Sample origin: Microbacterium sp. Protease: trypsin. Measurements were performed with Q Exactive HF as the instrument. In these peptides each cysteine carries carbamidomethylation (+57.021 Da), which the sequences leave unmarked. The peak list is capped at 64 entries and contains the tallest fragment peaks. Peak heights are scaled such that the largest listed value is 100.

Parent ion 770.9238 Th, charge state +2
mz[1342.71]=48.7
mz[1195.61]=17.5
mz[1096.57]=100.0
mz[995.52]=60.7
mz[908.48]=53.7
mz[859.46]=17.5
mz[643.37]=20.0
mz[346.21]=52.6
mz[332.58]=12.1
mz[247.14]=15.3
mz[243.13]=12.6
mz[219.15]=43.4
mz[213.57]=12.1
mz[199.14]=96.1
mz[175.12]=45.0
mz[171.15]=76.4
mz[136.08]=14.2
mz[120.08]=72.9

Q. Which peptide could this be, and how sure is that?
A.
1. VVFVTSHQAHFIR: very strong

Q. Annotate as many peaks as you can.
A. 1096.57 -> y9, 199.14 -> b2, 171.15 -> a2, 120.08 -> imm(F), 995.52 -> y8, 908.48 -> y7, 346.21 -> b3, 1342.71 -> y11, 175.12 -> y1, 219.15 -> int. VF-CO, 643.37 -> y5, 1195.61 -> y10, 247.14 -> int. VF